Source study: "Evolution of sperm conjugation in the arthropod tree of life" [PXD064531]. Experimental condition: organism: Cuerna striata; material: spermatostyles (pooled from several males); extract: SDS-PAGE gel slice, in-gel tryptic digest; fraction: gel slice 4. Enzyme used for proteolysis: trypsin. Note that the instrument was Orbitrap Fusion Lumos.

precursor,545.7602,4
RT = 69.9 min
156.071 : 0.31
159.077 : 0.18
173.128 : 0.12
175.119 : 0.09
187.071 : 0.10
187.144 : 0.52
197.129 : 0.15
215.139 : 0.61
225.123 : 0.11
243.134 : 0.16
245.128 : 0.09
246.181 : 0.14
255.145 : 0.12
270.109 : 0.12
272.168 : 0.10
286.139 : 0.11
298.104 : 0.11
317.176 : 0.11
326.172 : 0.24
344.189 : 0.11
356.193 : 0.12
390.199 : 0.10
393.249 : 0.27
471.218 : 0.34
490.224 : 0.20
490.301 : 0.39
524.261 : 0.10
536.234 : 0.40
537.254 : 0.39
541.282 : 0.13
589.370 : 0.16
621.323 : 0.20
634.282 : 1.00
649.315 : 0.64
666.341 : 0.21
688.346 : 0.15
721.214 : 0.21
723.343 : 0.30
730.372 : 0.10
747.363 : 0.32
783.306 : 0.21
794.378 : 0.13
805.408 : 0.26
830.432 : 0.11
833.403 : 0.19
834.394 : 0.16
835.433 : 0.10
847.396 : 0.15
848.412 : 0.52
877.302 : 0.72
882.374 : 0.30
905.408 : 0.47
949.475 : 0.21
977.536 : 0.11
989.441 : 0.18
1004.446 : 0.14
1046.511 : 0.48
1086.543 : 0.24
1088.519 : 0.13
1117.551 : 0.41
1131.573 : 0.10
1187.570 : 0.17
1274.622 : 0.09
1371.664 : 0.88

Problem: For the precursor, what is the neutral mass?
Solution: It comes to 2179.012 Da, via (m/z − 1.00728) × 4.

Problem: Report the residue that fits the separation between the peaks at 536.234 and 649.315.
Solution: Subtraction gives 113.081, which matches the residue mass of leucine or isoleucine (L/I) (113.084).

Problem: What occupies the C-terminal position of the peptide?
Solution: K = lysine.

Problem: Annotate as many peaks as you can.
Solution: {"246.181": "y2 +VK", "393.249": "y3 +F", "197.129": "y3²⁺", "490.301": "y4 +P", "589.370": "y5 +V", "835.433": "y7 +MD", "949.475": "y8 +N", "1086.543": "y9 +H", "1187.570": "y10 +T", "1274.622": "y11 +S", "1371.664": "y12 +P", "536.234": "b4", "649.315": "b5 +I", "344.189": "y6-NH3²⁺", "621.323": "a5", "286.139": "internal PST"}

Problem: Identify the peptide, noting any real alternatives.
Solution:
- KYEDIC(cam)PSTHNMDVPFVK (confidence 99%)

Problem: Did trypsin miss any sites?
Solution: The peptide has 1, after K1.

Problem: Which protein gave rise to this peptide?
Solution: Eukaryotic translation initiation factor 5A (g.17270, A0A1B6GK56, Cuerna arida), residues 70 to 87.